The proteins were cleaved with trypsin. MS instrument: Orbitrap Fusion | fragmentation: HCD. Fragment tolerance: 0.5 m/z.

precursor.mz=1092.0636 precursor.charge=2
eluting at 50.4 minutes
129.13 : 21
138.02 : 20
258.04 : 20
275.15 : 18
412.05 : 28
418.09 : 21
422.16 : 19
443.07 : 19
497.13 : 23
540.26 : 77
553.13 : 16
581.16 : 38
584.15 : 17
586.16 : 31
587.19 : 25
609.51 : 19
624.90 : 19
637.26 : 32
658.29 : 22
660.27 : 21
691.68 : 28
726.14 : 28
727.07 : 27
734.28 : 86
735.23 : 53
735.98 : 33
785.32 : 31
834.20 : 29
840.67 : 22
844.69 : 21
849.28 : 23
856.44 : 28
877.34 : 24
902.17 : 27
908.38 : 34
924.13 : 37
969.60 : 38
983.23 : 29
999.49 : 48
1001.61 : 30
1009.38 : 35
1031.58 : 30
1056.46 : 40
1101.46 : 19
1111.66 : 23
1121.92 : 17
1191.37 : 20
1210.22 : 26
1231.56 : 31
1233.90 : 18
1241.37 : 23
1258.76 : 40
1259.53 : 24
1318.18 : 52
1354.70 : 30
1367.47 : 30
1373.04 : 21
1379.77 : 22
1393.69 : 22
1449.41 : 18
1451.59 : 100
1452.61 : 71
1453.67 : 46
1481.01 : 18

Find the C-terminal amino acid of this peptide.
That is lysine (K).

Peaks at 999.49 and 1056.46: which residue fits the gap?
The gap equals 56.97 and corresponds to glycine (G), which has a residue mass of 57.02.

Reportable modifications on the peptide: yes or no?
Modifications to report: none.

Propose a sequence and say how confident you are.
APNYGTQPGLQGPPAPPPPAQK
Certainty: 0.99
Next best: n/a

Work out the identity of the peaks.
y2 (275.15), y4 (443.07), y5 (540.26), y6 (637.26), y7 (734.28), y10 (999.49), y11 (1056.46), y14 (1354.70), y15 (1451.59), y2-17 (258.04), b6-18 (586.16), a4 (418.09), y7+i (735.23), y15+i (1452.61)

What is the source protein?
MGC80413 protein (sec24c.S, Q641I5), residues 331 to 352; number of other genes with the same peptide: 1.

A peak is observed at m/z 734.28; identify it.
At m/z 734.28 the ion is y7, which denotes the last 7 residues (PPPPAQK), charge 1+.